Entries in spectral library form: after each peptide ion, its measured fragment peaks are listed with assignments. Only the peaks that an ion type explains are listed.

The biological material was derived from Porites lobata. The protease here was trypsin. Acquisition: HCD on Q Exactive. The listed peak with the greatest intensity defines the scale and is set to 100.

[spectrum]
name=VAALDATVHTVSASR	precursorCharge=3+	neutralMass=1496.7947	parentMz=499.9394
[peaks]
110.072;28 immonium H
115.087;8 internal AA-28
143.081;11 internal AA
143.118;98 a2
155.081;9 internal AT-18
157.134;33 internal AL-28
171.113;100 b2
173.092;8 internal AT
173.128;14 internal TV-28
175.119;24 y1
183.113;9 internal TV-18
185.128;22 internal AL
201.123;20 internal TV
229.118;15 internal LD
242.150;35 b3
270.109;9 internal DAT-18
288.119;10 internal DAT
300.155;22 internal ALD
370.196;15 y7-18(2+)
371.191;8 internal AALD
379.201;25 y7(2+)
420.219;18 y4
514.778;18 y10(2+)
519.288;14 y5
563.285;12 y11-18(2+)
572.291;37 y11(2+)
620.336;51 y6
628.832;22 y12(2+)
655.345;9 y13-18(2+)
664.351;36 y13(2+)
699.869;21 y14(2+)
739.385;9 y7-18
757.394;73 y7
856.463;20 y8
957.511;17 y9
1143.574;13 y11
How sure: very strong, 99%

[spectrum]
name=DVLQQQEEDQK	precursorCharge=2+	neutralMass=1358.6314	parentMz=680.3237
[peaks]
101.071;16 immonium Q
129.102;30 y1-18
130.086;12 y1-17
147.113;33 y1
187.108;97 a2
215.103;100 b2
242.150;42 internal LQ
257.124;15 internal QQ
257.161;10 y2-18
258.145;20 y2-17
275.171;30 y2
328.187;17 b3
390.198;13 y3
456.246;7 b4
507.729;18 y8-18(2+)
519.241;15 y4
564.763;6 y9-17(2+)
573.276;10 y9(2+)
648.283;21 y5
758.326;6 y6-18
759.317;11 y6-17
776.342;17 y6
886.389;13 y7-18
887.373;27 y7-17
904.398;31 y7
1015.432;29 y8-17
1032.459;17 y8
1145.541;14 y9
How sure: very strong, 99%

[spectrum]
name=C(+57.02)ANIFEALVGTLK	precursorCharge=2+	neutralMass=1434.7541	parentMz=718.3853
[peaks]
120.081;47 immonium F
129.102;18 y1-18
130.086;10 y1-17
133.043;31 a1
147.113;17 y1
197.128;8 internal TL-18
200.139;23 internal NI-28
204.080;59 a2
215.139;8 internal TL
228.134;16 internal NI
232.075;77 b2
260.197;11 y2
346.118;100 b3
361.244;7 y3
400.256;9 y4-18
418.265;28 y4
431.207;20 a4
459.201;17 b4
517.334;16 y5
630.419;10 y6
701.455;20 y7
830.499;34 y8
977.566;88 y9
1090.652;15 y10
1204.690;20 y11
How sure: very strong, 99%

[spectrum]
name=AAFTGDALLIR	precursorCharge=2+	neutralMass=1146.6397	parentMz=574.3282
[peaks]
86.097;51 immonium L/I
115.087;14 a2
120.081;100 immonium F
143.081;10 b2
175.119;14 y1
199.180;6 internal LL-28
221.128;14 internal FT-28
227.175;4 internal LL
231.113;3 internal FT-18
249.123;12 internal FT
288.203;4 y2
290.150;6 b3
391.198;3 b4
401.286;5 y3
494.285;8 y9-18(2+)
514.372;4 y4
529.804;3 y10-18(2+)
585.407;14 y5
700.435;6 y6
757.456;32 y7
858.503;25 y8
1005.570;6 y9
How sure: very strong, 99%

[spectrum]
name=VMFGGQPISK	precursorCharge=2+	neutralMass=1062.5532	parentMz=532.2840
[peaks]
84.045;15 immonium Q-17
84.081;13 immonium K-17
86.097;48 immonium L/I
104.053;12 immonium M
120.081;54 immonium F
129.102;18 y1-18
130.086;9 y1-17
147.113;20 y1
203.121;100 a2
231.116;31 b2
234.145;15 y2
444.282;32 y4
629.359;5 y6
686.383;34 y7
833.451;46 y8
How sure: very strong, 99%

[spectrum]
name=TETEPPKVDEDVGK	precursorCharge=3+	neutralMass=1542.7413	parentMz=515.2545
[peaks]
129.102;17 y1-18
130.086;6 y1-17
147.113;12 y1
186.123;4 y2-18
203.102;60 a2
204.134;14 y2
213.087;6 b2-18
226.155;5 internal PK
231.097;38 b2
303.202;19 y3
314.134;4 b3-18
323.207;6 internal PPK
332.145;2 b3
418.229;2 y4
445.233;2 y8(2+)
493.761;15 y9(2+)
509.252;2 precursor-18(3+)
533.284;3 y10-18(2+)
537.303;3 internal PPKVD
542.287;100 y10(2+)
547.274;3 y5
597.803;5 y11-18(2+)
657.333;7 y12(2+)
662.296;6 y6
684.323;2 internal PKVDED
712.848;2 y13-18(2+)
721.851;3 y13(2+)
761.366;7 y7
889.462;2 y8
986.514;8 y9
1083.566;8 y10
How sure: very strong, 99%